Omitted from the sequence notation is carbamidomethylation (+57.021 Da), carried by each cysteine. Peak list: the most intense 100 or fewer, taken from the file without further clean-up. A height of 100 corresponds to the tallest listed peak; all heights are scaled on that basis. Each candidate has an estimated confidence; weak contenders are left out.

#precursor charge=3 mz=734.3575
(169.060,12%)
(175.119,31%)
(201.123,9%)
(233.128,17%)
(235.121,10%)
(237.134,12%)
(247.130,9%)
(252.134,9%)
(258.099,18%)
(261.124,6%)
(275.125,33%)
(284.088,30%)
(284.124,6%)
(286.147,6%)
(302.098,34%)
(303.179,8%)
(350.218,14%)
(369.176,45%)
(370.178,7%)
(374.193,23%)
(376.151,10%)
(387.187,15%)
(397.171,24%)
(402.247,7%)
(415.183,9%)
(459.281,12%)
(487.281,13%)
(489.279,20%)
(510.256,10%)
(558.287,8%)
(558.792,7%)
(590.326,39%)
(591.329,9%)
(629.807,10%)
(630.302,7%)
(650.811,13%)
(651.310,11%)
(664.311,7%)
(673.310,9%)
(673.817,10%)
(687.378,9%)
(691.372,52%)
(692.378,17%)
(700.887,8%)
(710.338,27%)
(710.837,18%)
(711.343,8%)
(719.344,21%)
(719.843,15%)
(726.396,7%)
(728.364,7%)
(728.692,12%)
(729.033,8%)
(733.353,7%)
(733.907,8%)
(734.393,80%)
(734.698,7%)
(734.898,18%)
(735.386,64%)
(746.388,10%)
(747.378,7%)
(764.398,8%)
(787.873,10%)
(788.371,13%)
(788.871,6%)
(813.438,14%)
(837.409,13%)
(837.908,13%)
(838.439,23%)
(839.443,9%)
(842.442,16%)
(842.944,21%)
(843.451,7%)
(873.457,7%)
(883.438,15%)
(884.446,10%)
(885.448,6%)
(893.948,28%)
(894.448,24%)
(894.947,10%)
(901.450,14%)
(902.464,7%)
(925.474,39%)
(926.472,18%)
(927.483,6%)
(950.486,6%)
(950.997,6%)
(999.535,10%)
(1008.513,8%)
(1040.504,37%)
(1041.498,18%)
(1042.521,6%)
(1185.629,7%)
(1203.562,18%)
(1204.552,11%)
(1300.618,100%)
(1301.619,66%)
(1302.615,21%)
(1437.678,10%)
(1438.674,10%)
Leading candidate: EGDILVHHPYDSFTTSVQR (0.99)
Elemental formula: C97H145N27O32
Calculated mass: 2200.0549 Da
Share of listed intensity explained: 72%
Cleavages seen: 16 of 18
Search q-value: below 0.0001
Protein: Polyphosphate kinase (ppk, Q0RDL0)
Location: 378-396
Organism: Frankia alni
Order not shown by the fragments: E1-D3
Marked peaks: 169.060 b2-H2O, 175.119 y1, 233.128 int PY-CO, 235.121 int HP, 237.134 int VH, 247.130 int HH-CO, 261.124 int PY, 275.125 int HH, 284.088 b3-H2O, 286.147 y2-NH3, 302.098 b3, 303.179 y2, 350.218 int LVH, 374.193 int VHH, 376.151 int PYD, 387.187 a4, 397.171 b4-H2O, 402.247 y3, 415.183 b4, 487.281 int LVHH, 489.279 y4, 510.256 b5-H2O, 590.326 y5, 591.329 y5 isotope, 650.811 y11(2+), 651.310 y11(2+) isotope, 673.310 b12-H2O(2+), 673.817 b12-H2O(2+) isotope, 691.372 y6, 692.378 y6 isotope, 710.338 y12-H2O(2+), 710.837 y12-H2O(2+) isotope, 711.343 y12-H2O(2+) 2nd isotope, 719.344 y12(2+), 719.843 y12(2+) isotope, 728.364 precursor-H2O(3+), 728.692 precursor-NH3(3+), 729.033 precursor-NH3(3+) isotope, 746.388 b7-H2O, 764.398 b7, 787.873 y13(2+), 788.371 y13(2+) isotope, 788.871 y13(2+) 2nd isotope, 837.409 y14(2+), 837.908 y14(2+) isotope, 838.439 y7, 839.443 y7 isotope, 873.457 a8, 883.438 b8-H2O, 884.446 b8-H2O isotope, 885.448 b8-H2O 2nd isotope, 893.948 y15(2+), 894.448 y15(2+) isotope, 894.947 y15(2+) 2nd isotope, 901.450 b8, 925.474 y8, 926.472 y8 isotope, 927.483 y8 2nd isotope, 950.486 y16(2+), 1040.504 y9, 1041.498 y9 isotope, 1203.562 y10, 1300.618 y11, 1301.619 y11 isotope, 1302.615 y11 2nd isotope, 1437.678 y12, 1438.674 y12 isotope

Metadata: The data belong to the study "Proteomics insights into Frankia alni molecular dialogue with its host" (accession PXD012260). The sample analysed here came from Frankia alni ACN14a. Proteolysis was carried out with trypsin. Spectra were acquired on Q Exactive.